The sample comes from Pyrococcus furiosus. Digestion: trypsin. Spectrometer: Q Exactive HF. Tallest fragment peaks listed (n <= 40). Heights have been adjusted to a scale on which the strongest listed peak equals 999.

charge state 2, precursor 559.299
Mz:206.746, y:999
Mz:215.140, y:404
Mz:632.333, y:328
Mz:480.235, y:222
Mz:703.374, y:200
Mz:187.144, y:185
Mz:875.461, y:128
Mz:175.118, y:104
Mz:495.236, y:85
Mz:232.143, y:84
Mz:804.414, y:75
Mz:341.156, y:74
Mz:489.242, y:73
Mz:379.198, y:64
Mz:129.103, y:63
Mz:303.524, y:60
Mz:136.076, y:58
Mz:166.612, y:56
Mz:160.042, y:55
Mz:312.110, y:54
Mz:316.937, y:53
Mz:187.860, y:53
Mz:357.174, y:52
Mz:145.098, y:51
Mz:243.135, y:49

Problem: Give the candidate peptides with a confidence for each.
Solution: EIATAGTLEGR (prob. 99%)

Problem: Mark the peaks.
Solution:
m/z 175.12: y1
m/z 232.14: y2
m/z 632.33: y6
m/z 703.37: y7
m/z 804.41: y8
m/z 875.46: y9
m/z 243.14: b2
m/z 215.14: a2

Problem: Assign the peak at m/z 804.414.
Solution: You are looking at y8 at m/z 804.414, which corresponds to the last 8 residues (TAGTLEGR), charge 1+.